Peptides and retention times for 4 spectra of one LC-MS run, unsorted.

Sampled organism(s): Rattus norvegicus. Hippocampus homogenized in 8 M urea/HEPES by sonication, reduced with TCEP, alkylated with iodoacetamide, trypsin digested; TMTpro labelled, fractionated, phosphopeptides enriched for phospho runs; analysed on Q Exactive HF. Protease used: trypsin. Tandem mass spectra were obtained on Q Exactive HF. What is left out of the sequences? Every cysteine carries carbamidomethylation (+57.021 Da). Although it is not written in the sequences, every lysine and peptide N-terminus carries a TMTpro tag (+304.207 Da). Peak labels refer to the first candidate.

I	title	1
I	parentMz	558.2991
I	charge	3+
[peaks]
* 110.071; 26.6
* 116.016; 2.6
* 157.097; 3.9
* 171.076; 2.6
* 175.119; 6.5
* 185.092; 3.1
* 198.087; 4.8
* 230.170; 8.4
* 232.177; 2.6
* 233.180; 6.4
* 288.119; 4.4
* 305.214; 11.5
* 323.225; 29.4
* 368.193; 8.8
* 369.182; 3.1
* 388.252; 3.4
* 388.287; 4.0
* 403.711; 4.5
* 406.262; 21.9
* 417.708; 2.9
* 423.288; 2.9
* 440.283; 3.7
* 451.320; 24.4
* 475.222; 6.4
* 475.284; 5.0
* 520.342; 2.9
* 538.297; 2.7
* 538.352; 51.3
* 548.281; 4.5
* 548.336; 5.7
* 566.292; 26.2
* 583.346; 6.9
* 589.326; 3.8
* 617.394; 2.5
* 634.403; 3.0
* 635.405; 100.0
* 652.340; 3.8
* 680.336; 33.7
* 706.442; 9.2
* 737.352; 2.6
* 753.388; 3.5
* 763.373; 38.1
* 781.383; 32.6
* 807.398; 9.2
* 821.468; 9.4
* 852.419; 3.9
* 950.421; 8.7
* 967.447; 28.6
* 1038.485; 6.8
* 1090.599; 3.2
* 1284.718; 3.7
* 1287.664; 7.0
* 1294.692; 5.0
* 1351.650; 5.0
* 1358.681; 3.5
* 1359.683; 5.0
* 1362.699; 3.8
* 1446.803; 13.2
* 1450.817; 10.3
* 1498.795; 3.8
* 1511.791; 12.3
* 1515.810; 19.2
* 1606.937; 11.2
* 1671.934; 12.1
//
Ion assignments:
451.320 y1 +K
538.352 y2 +S
635.405 y3 +P
706.442 y4 +A
821.468 y5 +D
406.262 b1 +T
566.292 b2 +C
680.336 b3 +N
781.383 b4 +T
852.419 b5 +A
967.447 b6 +D
1038.485 b7 +A
520.342 y2-H2O
617.394 y3-H2O
548.281 b2-H2O
763.373 b4-H2O
950.421 b6-NH3
538.297 a2
652.340 a3
753.388 a4
157.097 internal PS-CO
185.092 internal PS
288.119 internal TAD
305.214 tag ion
Ranked matches: {"TCNTADAPSK": "99%"}
Retention time: 30.2 min

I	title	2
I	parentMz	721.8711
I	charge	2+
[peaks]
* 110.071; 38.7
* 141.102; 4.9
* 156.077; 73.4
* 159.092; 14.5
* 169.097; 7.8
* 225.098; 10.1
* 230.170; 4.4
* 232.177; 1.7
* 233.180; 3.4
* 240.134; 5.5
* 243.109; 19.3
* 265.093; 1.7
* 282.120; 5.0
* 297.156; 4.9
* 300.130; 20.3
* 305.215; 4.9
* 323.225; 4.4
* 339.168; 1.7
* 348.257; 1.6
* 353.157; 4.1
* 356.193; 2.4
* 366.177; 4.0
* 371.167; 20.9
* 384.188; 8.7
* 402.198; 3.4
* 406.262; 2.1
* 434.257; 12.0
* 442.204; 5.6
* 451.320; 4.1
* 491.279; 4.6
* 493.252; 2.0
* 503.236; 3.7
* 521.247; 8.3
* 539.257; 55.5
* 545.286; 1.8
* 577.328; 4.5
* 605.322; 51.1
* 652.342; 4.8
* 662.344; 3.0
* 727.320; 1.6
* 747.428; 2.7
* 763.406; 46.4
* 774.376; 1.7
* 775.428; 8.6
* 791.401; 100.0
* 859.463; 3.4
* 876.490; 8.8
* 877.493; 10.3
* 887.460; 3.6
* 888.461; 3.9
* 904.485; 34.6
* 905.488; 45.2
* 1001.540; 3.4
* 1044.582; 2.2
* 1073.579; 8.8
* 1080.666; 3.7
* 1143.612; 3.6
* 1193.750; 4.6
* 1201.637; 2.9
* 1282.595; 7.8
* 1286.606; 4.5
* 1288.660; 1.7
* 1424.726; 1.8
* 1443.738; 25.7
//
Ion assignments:
156.077 y1 +H
243.109 y2 +S
300.130 y3 +G
371.167 y4 +A
442.204 y5 +A
539.257 y6 +P
652.342 y7 +L
434.257 b1 +E
491.279 b2 +G
605.322 b3 +N
791.401 b4 +W
904.485 b5 +L
1001.540 b6 +P
1143.612 b8 +AA
225.098 y2-H2O
282.120 y3-H2O
353.157 y4-H2O
521.247 y6-H2O
774.376 b4-NH3
887.460 b5-NH3
406.262 a1
577.328 a3
763.406 a4
876.490 a5
141.102 internal PA-CO
169.097 internal PA
240.134 internal PAA
297.156 internal PAAG
384.188 internal PAAGS
110.071 Imm-H
159.092 Imm-W
305.215 tag ion
888.461 b5-NH3 M+1
Ranked matches: {"EGNWLPAAGSH": "99%"}
Retention time: 55.9 min

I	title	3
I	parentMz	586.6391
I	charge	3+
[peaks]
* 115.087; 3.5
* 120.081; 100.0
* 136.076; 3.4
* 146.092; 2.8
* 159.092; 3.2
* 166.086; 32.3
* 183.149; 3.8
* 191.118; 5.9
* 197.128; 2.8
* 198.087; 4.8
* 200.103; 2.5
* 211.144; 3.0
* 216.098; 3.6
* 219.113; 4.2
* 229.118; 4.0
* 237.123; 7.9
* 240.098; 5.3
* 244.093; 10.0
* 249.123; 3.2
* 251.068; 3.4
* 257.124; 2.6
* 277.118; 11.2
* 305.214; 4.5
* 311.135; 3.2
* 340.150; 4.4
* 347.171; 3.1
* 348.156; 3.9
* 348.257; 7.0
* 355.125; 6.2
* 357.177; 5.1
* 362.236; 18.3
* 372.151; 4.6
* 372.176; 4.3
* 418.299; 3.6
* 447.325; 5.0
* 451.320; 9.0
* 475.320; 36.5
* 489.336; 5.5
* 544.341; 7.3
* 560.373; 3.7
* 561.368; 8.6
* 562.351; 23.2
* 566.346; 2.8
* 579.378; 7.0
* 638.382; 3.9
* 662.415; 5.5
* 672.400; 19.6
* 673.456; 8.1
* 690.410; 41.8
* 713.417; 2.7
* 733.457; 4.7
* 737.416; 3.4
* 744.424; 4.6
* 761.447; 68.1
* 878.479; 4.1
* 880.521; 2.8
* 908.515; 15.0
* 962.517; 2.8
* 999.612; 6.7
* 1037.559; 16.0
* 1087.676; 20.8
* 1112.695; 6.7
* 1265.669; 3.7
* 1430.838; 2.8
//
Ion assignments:
166.086 y1 +F
237.123 y2 +A
362.236 b1 +G
475.320 b2 +L
562.351 b3 +S
690.410 b4 +Q
761.447 b5 +A
908.515 b6 +F
1037.559 b7 +E
1265.669 b9 +LD
219.113 y2-H2O
347.171 y3-H2O
348.156 y3-NH3
544.341 b3-H2O
672.400 b4-H2O
744.424 b5-NH3
447.325 a2
662.415 a4
733.457 a5
880.521 a6
198.087 internal SQ-H2O
200.103 internal QA
216.098 internal SQ
229.118 internal LD
244.093 internal DQ
249.123 internal FE-CO
257.124 internal QQ
277.118 internal FE
357.177 internal LDQ
372.151 internal DQQ
120.081 Imm-F
305.214 tag ion
Ranked matches: {"GLSQAFELDQQAF": "99%"}
Retention time: 96.2 min

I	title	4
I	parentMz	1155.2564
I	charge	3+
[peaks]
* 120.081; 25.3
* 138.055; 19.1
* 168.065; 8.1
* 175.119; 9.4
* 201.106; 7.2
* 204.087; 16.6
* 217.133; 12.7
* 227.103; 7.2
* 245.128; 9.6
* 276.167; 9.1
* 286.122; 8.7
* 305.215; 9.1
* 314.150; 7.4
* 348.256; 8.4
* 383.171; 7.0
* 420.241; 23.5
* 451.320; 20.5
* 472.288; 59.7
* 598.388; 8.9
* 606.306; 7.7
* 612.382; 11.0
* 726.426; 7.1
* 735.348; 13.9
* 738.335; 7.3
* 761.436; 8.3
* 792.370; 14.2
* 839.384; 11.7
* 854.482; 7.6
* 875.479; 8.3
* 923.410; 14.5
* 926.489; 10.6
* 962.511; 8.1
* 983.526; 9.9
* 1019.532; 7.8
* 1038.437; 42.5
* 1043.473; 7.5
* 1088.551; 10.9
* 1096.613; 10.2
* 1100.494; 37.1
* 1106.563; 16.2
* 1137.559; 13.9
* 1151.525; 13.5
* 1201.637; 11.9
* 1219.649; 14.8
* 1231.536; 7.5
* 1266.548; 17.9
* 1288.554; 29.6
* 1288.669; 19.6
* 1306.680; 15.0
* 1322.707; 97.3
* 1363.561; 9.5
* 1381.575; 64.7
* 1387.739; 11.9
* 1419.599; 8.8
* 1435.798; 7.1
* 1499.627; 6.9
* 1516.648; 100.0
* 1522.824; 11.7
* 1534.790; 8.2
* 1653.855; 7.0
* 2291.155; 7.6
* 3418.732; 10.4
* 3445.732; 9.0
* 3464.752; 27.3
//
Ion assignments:
175.119 y1 +R
612.382 y5
726.426 y6 +N
854.482 y7 +Q
983.526 y8 +Q(deam)
1096.613 y9 +L
1322.707 y11 +PE
1435.798 y12 +L
1522.824 y13 +S
1653.855 y14 +M
761.436 b4
875.479 b5 +N
962.511 b6 +S
1019.532 b7 +G
1106.563 b8 +S
1219.649 b9 +L
1306.680 b10 +S
1534.790 b12 +VE
1088.551 b8-H2O
1201.637 b9-H2O
1288.669 b10-H2O
1387.739 b11-H2O
120.081 Imm-F
305.215 tag ion
Ranked matches: {"LDLDNSGSLSVEEFMSLPELQ(deam)QNPLVQR": "95%"}
Retention time: 105.0 min